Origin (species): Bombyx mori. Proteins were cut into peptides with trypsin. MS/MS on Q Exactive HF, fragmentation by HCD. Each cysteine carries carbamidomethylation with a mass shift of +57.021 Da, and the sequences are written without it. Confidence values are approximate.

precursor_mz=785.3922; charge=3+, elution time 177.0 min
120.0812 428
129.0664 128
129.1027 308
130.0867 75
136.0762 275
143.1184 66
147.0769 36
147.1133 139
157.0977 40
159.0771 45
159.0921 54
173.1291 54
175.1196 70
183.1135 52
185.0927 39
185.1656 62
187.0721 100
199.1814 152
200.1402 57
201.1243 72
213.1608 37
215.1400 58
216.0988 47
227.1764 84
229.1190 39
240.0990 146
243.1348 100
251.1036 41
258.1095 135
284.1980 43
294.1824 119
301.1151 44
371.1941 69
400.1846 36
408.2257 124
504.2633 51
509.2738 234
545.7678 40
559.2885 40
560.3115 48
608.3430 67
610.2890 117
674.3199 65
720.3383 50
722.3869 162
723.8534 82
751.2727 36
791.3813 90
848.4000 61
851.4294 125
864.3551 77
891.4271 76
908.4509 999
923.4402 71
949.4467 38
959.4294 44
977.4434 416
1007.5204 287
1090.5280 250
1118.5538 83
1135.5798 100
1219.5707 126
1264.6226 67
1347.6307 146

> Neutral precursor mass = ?
Neutral mass: 2353.155 Da; formula: (m/z − 1.00728) × 3.

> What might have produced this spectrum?
ILGFECAGEIEQVGENVTNFK (secure, 99%)

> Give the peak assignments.
147.1133 = y1; 294.1824 = y2; 408.2257 = y3; 509.2738 = y4; 608.3430 = y5; 722.3869 = y6; 851.4294 = y7; 908.4509 = y8; 1007.5204 = y9; 504.2633 = y9++; 1135.5798 = y10; 1264.6226 = y11; 227.1764 = b2; 284.1980 = b3; 560.3115 = b5; 720.3383 = b6; 791.3813 = b7; 848.4000 = b8; 977.4434 = b9; 1090.5280 = b10; 1219.5707 = b11; 1347.6307 = b12; 129.1027 = y1-H2O; 130.0867 = y1-NH3; 891.4271 = y8-NH3; 1118.5538 = y10-NH3; 559.2885 = y10-H2O++; 959.4294 = b9-H2O; 199.1814 = a2; 949.4467 = a9; 129.0664 = int(AG); 157.0977 = int(VG); 159.0771 = int(GE-CO); 173.1291 = int(VT-CO); 183.1135 = int(VT-H2O); 187.0721 = int(GE); 201.1243 = int(VT); 215.1400 = int(EI-CO); 216.0988 = int(TN); 240.0990 = int(EQ-H2O); 243.1348 = int(EI); 258.1095 = int(EQ); 301.1151 = int(GEN); 371.1941 = int(IEQ); 400.1846 = int(VGEN); 120.0812 = imm(F)

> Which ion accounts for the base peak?
mz=908.4509; ion=y8; description=the last 8 residues (GENVTNFK), charge 1+

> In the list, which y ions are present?
y1, y2, y3, y4, y5, y6, y7, y8, y9, y10 and y11.

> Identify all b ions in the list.
b2, b3, b5, b6, b7, b8, b9, b10, b11 and b12.

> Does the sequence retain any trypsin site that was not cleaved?
Count: 0.